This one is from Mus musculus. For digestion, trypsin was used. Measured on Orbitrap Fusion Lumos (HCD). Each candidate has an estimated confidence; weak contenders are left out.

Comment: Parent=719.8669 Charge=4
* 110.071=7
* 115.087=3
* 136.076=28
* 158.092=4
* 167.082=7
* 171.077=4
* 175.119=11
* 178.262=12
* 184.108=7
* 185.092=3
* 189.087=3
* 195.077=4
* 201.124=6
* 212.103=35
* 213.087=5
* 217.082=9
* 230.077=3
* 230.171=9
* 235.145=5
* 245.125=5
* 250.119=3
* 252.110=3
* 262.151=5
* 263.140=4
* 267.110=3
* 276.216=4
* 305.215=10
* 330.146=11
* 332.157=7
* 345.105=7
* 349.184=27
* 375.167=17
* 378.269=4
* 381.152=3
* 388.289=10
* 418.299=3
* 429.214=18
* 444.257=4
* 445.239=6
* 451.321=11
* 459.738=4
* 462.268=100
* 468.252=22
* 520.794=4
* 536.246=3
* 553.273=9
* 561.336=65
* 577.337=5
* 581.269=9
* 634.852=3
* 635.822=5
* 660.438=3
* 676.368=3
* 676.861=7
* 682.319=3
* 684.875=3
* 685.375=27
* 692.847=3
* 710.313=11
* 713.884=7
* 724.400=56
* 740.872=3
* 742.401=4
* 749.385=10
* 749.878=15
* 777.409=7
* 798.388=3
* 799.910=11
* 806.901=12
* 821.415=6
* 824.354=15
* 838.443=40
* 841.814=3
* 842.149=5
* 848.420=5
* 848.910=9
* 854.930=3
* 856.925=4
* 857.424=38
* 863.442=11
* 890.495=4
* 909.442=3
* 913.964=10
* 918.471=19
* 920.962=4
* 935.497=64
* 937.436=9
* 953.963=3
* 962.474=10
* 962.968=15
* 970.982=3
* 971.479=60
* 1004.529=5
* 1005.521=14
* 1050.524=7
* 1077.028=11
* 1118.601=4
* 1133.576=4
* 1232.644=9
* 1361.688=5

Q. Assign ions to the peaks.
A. 110.071 -> imm(H), 136.076 -> imm(Y), 158.092 -> y1-NH3, 175.119 -> y1, 184.108 -> int(PN-CO), 185.092 -> int(DP-CO), 189.087 -> a2, 201.124 -> int(LS), 212.103 -> int(PN), 213.087 -> int(DP), 217.082 -> b2, 230.077 -> int(GGD), 235.145 -> int(YV-CO), 245.125 -> y2-NH3, 252.110 -> int(NH), 262.151 -> y2, 263.140 -> int(YV), 267.110 -> int(HE), 305.215 -> cleaved tag, 332.157 -> y3-NH3, 345.105 -> int(GGDD), 349.184 -> y3, 375.167 -> int(PNY), 381.152 -> int(NHE), 444.257 -> y4-H2O, 445.239 -> y4-NH3, 459.738 -> y8-NH3++, 462.268 -> y4, 468.252 -> y8++, 553.273 -> a5, 561.336 -> y5, 581.269 -> b5, 660.438 -> int(NLK[TMTpro]), 676.368 -> b9-H2O++, 676.861 -> b9-NH3++, 682.319 -> a6, 685.375 -> b9++, 710.313 -> b6, 713.884 -> b10++, 724.400 -> y6, 742.401 -> b11++, 799.910 -> b12++, 821.415 -> y7-NH3, 824.354 -> b7, 838.443 -> y7, 848.420 -> b13-H2O++, 848.910 -> b13-NH3++, 857.424 -> b13++, 909.442 -> a8, 913.964 -> b14++, 918.471 -> y8-NH3, 935.497 -> y8, 937.436 -> b8, 962.474 -> b15-H2O++, 962.968 -> b15-NH3++, 971.479 -> b15++, 1050.524 -> y9, 1077.028 -> b17++

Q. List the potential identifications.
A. TDLNHENLK[TMTpro]GGDDLDPNYVLSSR
Match probability: 99%
Other possibilities: nothing close